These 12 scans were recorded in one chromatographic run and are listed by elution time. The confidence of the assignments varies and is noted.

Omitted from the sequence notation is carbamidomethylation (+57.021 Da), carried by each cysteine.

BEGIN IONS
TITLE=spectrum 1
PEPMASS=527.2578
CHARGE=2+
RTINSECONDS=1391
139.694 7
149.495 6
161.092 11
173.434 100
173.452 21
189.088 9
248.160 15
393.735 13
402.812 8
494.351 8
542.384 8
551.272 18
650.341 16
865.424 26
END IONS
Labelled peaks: 865.424 y8, 551.272 y5, 650.341 y6, 248.160 y2, 161.092 a2, 189.088 b2
Candidate: TSSQVSTDTK (prob. 90%)
Modified residues: none
Error: +2.3 ppm
Taxon: Mus musculus
Residues whose order the peaks leave open: T1-S2, S3-Q4, S6-D8, T9-K10

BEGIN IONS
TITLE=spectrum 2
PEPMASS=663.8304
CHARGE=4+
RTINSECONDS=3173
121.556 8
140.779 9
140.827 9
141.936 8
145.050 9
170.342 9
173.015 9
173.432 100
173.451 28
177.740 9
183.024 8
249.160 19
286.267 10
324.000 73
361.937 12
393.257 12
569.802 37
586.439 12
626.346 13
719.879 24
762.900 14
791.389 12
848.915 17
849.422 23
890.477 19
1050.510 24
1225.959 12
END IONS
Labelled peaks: 569.802 y10^2, 849.422 y16^2+i, 848.915 y16^2, 762.900 y14^2, 626.346 y11^2
Candidate: ELRPTGSSQDGSGELPTQEPSARPR (prob. 60%)

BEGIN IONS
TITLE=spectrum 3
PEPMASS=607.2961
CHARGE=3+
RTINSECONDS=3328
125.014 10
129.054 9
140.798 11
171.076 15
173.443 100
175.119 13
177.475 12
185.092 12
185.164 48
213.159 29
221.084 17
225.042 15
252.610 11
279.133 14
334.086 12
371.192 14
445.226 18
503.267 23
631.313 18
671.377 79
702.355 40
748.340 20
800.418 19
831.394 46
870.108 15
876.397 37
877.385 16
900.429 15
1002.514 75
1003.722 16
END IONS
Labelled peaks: 831.394 y7, 702.355 y6, 876.397 b8, 503.267 y4, 748.340 b7, 631.313 y5, 371.192 int. QLE, 175.119 y1
Candidate: [Gln->pyro-Glu]-QAAHTQQQLEAQAQER (prob. 90%)
Modified residues: cyclisation to pyroglutamate on the N-terminus
Error: +3.1 ppm
Taxon: Mus musculus
Residues whose order the peaks leave open: Q1-Q7, A13-E15

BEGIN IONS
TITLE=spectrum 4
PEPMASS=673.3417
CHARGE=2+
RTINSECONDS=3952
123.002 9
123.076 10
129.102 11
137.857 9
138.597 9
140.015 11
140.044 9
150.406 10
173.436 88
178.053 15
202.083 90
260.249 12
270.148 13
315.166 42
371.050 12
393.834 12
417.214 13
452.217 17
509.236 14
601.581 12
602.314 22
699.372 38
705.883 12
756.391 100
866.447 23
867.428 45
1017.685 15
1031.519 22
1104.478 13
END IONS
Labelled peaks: 756.391 y7, 202.083 b2, 867.428 y8-17, 315.166 b3, 699.372 y6, 866.447 y8-18, 602.314 y5, 1031.519 y9, 452.217 int. PPQE, 129.102 y1-18
Candidate: SNLFQGPPQETK (prob. 90%)
Modified residues: none
Error: +1.1 ppm
Taxon: Mus musculus
Residues whose order the peaks leave open: S1-N2, F4-Q5, P8-K12

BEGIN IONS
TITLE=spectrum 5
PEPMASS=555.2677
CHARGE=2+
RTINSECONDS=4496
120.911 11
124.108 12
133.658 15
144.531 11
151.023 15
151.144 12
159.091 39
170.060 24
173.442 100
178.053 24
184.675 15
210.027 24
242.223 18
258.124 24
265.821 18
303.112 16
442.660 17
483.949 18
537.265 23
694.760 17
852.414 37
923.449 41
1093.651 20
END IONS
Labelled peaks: 923.449 y8, 159.091 imm. W, 852.414 y7, 258.124 b2, 537.265 y4
Candidate: WAESVENFK (prob. 90%)
Modified residues: none
Error: +1.7 ppm
Taxon: Mus musculus
Residues whose order the peaks leave open: E3-V5, E6-K9

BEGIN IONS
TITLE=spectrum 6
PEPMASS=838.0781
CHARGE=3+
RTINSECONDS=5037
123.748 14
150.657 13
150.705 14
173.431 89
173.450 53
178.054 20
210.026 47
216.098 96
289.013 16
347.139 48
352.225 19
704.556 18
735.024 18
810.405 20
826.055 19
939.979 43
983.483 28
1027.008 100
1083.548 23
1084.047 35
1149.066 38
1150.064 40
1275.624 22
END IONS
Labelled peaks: 1027.008 y21^2, 216.098 b2, 347.139 b3, 939.979 y19^2, 1149.066 y23^2, 1084.047 y22^2+i, 983.483 y20^2, 1083.548 y22^2, 810.405 y16^2
Candidate: TNMLSSSTASADRPSSTGSSLDVLK (prob. 90%)
Modified residues: none
Error: +0.1 ppm
Taxon: Mus musculus
Residues whose order the peaks leave open: T1-N2, S7-A9, S10-K25

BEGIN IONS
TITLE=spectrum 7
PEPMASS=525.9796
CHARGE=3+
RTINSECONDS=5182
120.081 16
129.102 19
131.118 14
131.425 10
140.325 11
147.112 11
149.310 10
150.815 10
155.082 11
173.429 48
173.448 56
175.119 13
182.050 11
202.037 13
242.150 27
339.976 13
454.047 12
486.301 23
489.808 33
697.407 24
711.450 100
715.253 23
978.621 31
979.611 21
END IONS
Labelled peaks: 711.450 y6, 489.808 y9^2, 242.150 b2, 486.301 y4, 175.119 y1, 155.082 int. PG
Candidate: LQLENPGLPKPLTR (prob. 90%)
Modified residues: none
Error: +1.6 ppm
Taxon: Mus musculus
Residues whose order the peaks leave open: L1-Q2, L3-N5, P6-L8, P9-K10, P11-T13

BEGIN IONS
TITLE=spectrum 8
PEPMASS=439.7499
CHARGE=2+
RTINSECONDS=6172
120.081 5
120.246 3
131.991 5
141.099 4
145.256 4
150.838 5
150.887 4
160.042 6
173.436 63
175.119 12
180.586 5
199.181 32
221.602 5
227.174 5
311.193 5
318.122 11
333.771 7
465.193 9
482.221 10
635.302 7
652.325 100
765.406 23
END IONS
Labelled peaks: 652.325 y5, 199.181 a2, 765.406 y6, 175.119 y1, 318.122 y2-17, 482.221 y3, 465.193 y3-17, 635.302 y5-17, 120.081 imm. F, 227.174 b2
Candidate: LLGLFCR (prob. 98%)
Modified residues: only the fixed ones
Error: +1.0 ppm
Taxon: Mus musculus
Residues whose order the peaks leave open: G3-L4, F5-C6

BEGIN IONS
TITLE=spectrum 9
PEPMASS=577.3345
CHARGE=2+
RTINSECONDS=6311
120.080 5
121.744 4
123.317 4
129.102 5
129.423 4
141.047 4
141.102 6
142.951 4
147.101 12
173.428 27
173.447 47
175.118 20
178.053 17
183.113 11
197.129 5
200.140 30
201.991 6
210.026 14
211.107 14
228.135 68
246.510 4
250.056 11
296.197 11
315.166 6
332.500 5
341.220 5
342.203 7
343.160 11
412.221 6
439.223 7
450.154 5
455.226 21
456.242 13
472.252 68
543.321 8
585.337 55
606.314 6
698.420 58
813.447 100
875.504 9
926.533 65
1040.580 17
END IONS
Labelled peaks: 813.447 y7, 472.252 y4, 228.135 b2, 926.533 y8, 698.420 y6, 585.337 y5, 200.140 a2, 455.226 y4-17, 175.118 y1, 1040.580 y9, 211.107 b2-17, 456.242 b4, 343.160 int. NID, 342.203 int. IDI, 439.223 b4-17, 341.220 b3
Candidate: INIDILPAER (prob. 99%)
Modified residues: none
Error: +3.6 ppm
Taxon: Mus musculus
Residues whose order the peaks leave open: P7-E9

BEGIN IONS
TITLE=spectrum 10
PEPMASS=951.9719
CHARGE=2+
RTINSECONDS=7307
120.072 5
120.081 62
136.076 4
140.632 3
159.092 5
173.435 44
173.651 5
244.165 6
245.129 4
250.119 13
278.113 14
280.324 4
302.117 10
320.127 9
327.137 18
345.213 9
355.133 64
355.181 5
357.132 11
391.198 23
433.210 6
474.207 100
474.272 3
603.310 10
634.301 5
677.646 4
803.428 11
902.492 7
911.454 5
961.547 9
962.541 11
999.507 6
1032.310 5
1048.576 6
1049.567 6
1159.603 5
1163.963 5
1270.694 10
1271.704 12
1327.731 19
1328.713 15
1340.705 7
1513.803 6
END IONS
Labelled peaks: 120.081 imm. F, 302.117 b3-18, 345.213 y3, 320.127 b3, 961.547 y9, 1048.576 y10, 433.210 b4, 1159.603 y11-17, 136.076 imm. Y, 474.272 y4-18
Candidate: STMLMYQSPTTGLFPTK (prob. 90%)
Modified residues: none
Error: +1.3 ppm
Taxon: Mus musculus
Residues whose order the peaks leave open: S1-M3, M5-Q7, P9-F14, P15-K17

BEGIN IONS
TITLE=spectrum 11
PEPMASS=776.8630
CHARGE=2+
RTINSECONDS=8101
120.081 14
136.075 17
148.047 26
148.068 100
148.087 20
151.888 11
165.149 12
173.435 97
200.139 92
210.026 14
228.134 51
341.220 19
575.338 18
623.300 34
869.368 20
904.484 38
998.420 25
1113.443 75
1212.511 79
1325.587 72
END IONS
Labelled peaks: 200.139 a2, 1212.511 y10, 1113.443 y9, 1325.587 y11, 228.134 b2, 623.300 y5, 998.420 y8, 869.368 y7, 341.220 b3
Candidate: NILVDEMDMMVSR (prob. 99%)
Modified residues: none
Error: +1.2 ppm
Taxon: Mus musculus
Residues whose order the peaks leave open: N1-I2, M7-D8, M9-R13

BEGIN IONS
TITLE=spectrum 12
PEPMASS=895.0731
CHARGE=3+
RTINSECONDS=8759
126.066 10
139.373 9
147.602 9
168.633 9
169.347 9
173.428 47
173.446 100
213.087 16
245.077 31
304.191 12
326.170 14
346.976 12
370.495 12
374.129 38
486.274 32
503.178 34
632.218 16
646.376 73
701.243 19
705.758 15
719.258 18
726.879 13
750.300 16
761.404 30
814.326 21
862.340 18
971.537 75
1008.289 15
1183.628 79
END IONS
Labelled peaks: 1183.628 y11, 971.537 y9, 646.376 y6, 374.129 b3, 503.178 b4, 486.274 y9^2, 245.077 int. DE, 761.404 y7, 814.326 b7-18, 701.243 b6-18, 719.258 b6, 213.087 int. PD, 632.218 b5, 326.170 int. DPI
Candidate: [Gln->pyro-Glu]-QFDEESLESFSSMPDPIDPTTVTK (prob. 90%)
Modified residues: cyclisation to pyroglutamate on the N-terminus
Error: +3.0 ppm
Taxon: Mus musculus
Residues whose order the peaks leave open: Q1-D3, L7-M13, P14-D15, P16-I17, P19-K24

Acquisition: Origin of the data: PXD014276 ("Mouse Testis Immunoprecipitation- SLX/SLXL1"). Organism(s): Mus musculus. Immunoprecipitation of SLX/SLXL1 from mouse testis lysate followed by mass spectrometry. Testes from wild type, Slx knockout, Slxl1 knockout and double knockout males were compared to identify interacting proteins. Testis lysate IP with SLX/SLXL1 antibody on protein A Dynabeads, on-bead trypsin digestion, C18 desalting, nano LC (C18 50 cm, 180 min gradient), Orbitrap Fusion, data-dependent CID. Sample conditions: material: testis lysate; treatment: SLX/SLXL1 antibody immunoprecipitation. Digestion enzyme: trypsin. Fragmentation: HCD.